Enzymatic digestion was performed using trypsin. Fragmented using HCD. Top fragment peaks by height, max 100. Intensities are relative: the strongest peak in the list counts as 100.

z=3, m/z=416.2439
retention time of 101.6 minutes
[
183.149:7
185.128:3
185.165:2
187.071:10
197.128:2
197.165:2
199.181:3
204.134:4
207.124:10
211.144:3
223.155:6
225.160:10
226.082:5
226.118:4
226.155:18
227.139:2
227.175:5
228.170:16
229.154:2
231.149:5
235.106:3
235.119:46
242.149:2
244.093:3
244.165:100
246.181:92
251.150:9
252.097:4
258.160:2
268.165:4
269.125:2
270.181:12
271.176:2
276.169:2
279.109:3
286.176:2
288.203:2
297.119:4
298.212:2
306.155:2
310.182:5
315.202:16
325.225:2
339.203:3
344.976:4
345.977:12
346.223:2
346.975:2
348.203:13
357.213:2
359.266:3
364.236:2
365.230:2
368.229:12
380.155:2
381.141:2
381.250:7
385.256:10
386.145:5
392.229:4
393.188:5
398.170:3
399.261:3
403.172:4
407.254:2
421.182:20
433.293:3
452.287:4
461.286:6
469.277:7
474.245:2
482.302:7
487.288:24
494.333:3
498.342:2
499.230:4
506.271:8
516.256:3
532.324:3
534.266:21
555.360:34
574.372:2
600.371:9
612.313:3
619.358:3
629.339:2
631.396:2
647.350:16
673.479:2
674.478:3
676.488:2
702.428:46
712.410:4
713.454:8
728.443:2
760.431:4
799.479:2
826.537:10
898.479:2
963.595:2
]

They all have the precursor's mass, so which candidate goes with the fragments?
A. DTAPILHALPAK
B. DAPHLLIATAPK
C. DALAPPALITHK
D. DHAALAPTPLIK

The answer is DAPHLLIATAPK, option B. Matching the b and y ions to the spectrum gives 1 for A, 13 for B, 1 for C and 0 for D.

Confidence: 0.99
Ion assignments:
ion	m/z
y2	244.165
y3	315.202
y5	487.288
y6	600.371
y7	713.454
y8	826.537
y9	963.595
y9++	482.302
b2	187.071
b4	421.182
b5	534.266
b6	647.350
b7	760.431
y2-H2O	226.155
y2-NH3	227.139
y5-H2O	469.277
b4-H2O	403.172
b5-H2O	516.256
b6-H2O	629.339
a4	393.188
a5	506.271
a6	619.358
IAT-H2O internal	268.165
IAT internal	286.176
LIA internal	298.212
APH internal	306.155
PHL internal	348.203
IATA internal	357.213
HLL internal	364.236
LIAT internal	399.261
PHLL internal	461.286
PHLLI internal	574.372
Probable co-eluting peptide: KFGLPIR/2 at m/z 415.77, with b2 276.169, y2 288.203, y3 385.256, y4 498.342, y5 555.360, y6 702.428